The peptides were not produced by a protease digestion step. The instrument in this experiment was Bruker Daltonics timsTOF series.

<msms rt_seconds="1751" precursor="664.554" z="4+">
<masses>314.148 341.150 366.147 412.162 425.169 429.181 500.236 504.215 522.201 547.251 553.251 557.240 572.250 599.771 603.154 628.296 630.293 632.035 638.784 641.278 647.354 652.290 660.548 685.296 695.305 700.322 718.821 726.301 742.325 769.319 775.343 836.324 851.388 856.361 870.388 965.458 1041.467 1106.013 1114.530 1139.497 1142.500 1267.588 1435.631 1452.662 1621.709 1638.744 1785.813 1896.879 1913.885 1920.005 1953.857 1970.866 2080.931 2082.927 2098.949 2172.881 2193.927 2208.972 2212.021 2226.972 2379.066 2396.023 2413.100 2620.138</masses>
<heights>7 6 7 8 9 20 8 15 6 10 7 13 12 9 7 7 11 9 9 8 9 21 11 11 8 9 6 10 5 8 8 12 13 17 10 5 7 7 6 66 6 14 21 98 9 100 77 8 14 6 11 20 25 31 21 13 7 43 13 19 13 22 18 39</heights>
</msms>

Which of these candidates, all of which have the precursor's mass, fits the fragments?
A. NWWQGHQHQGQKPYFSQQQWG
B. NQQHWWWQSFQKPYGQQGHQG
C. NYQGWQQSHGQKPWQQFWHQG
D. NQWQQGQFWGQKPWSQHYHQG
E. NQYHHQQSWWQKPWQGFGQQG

D: NQWQQGQFWGQKPWSQHYHQG.

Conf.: near certain
Peaks accounted for: internal-QQG (314.148), y3 (341.150), b3-17 (412.162), b3 (429.181), y4 (504.215), b4 (557.240), y5 (641.278), b5 (685.296), y17^3 (700.322), b6 (742.325), y6 (769.319), y7 (856.361), b7 (870.388), y17-17^2 (1041.467), y9 (1139.497), y10 (1267.588), y12-17 (1435.631), y12 (1452.662), y13-17 (1621.709), y13 (1638.744), y14 (1785.813), y15-17 (1896.879), y15 (1913.885), y16-17 (1953.857), y16 (1970.866), y17-18 (2080.931), y17 (2098.949), y18-18 (2208.972), y18 (2226.972), y19-17 (2396.023), y19 (2413.100)